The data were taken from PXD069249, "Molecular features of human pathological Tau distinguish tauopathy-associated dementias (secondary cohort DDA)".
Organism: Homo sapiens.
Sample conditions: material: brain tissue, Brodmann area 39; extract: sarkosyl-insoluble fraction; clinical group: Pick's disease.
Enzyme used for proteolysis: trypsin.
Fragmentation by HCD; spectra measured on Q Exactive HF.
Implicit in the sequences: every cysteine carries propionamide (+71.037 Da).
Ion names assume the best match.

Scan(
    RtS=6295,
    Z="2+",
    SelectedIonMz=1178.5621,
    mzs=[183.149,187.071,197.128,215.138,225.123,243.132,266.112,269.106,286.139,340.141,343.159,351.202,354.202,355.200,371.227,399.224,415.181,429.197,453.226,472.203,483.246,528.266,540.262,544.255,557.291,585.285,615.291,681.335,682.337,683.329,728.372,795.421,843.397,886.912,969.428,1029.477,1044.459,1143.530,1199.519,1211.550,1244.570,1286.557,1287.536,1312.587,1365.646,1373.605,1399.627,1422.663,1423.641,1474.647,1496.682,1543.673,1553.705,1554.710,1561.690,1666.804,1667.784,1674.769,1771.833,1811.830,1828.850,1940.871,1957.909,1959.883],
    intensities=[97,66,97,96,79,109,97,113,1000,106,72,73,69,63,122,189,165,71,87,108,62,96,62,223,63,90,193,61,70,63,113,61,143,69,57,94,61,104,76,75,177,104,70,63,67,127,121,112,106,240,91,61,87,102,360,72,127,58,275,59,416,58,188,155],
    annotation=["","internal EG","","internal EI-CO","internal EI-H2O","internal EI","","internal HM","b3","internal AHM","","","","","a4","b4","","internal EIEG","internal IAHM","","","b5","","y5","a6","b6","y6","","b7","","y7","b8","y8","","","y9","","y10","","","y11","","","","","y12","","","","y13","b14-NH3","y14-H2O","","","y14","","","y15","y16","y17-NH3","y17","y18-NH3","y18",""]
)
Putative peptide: GVEIEGPLSTETNWDIAHMISG
Chance of being right: 99%
Other contenders: n/a
Chemical formula: C102H158N26O36S
Monoisotopic mass: 2355.1053 Da
Precursor mass error: +1.9 ppm
Bonds covered: 15 of 21
Species: Homo sapiens
Termini: one end was not made by the enzyme